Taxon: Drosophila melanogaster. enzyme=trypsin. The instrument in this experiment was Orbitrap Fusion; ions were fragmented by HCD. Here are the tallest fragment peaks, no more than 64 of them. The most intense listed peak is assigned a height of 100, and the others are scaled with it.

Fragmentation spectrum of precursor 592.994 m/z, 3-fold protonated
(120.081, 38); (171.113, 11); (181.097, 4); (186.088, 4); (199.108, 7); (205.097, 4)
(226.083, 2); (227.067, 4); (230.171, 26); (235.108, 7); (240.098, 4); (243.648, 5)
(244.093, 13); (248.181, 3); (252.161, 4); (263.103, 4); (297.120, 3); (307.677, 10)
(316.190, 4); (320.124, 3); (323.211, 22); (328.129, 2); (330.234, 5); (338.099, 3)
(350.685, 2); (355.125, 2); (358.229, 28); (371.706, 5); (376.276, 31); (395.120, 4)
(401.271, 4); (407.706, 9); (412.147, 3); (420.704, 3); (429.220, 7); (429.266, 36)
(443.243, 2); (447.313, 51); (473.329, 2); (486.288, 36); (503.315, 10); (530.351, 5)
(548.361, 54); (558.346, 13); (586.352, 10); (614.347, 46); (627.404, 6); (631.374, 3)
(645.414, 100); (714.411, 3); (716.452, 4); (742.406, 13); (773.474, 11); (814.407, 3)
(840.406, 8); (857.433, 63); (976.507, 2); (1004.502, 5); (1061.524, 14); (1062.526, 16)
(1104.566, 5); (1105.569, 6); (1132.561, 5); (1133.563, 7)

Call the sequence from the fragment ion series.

Precursor (3+) at m/z 592.994: neutral mass 1775.960 Da.

y fragments, read from the C-terminus, starting with one water and one proton (19.018):
y1 376.276: +357.258 = K(+229.16)
y2 447.313: +71.037 = A
y3 548.361: +101.048 = T
y4 645.414: +97.053 = P
y5 716.452: +71.038 = A
y6 773.474: +57.022 = G
Between the last y ion and the whole peptide (MH+): 1003.49 = an unread stretch

b ladder (N-terminus first), start = proton (1.007):
b1 358.229: +357.222 = Q with the terminal +229.16
b2 429.266: +71.037 = A
b3 486.288: +57.022 = G
b4 614.347: +128.059 = Q
b5 742.406: +128.059 = Q
b6 857.433: +115.027 = D
b7 1004.502: +147.069 = F
b8 1061.524: +57.022 = G
b9 1132.561: +71.037 = A

The peptide that matches is (+229.16)-QAGQQDFGAPTAK(+229.16), with a calculated mass of 1775.957 Da.

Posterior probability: 99%
Ions assigned: {"imm F": 120.081, "internal PT-CO": 171.113, "internal PT-H2O": 181.097, "internal GQ": 186.088, "internal PT": 199.108, "internal FG": 205.097, "tag ion": 230.171, "internal DF-CO": 235.108, "internal QD": 244.093, "internal DF": 263.103, "internal DFG": 320.124, "y4 2+": 323.211, "a1": 330.234, "b1": 358.229, "y1": 376.276, "a2": 401.271, "b2": 429.266, "y2": 447.313, "b3": 486.288, "y3-H2O": 530.351, "y3": 548.361, "a4": 586.352, "b4": 614.347, "y4-H2O": 627.404, "y4": 645.414, "a5": 714.411, "y5": 716.452, "b5": 742.406, "y6": 773.474, "b6-NH3": 840.406, "b6": 857.433, "a7": 976.507, "b7": 1004.502, "b8": 1061.524, "b8 isotope": 1062.526, "a9": 1104.566, "a9 isotope": 1105.569, "b9": 1132.561, "b9 isotope": 1133.563}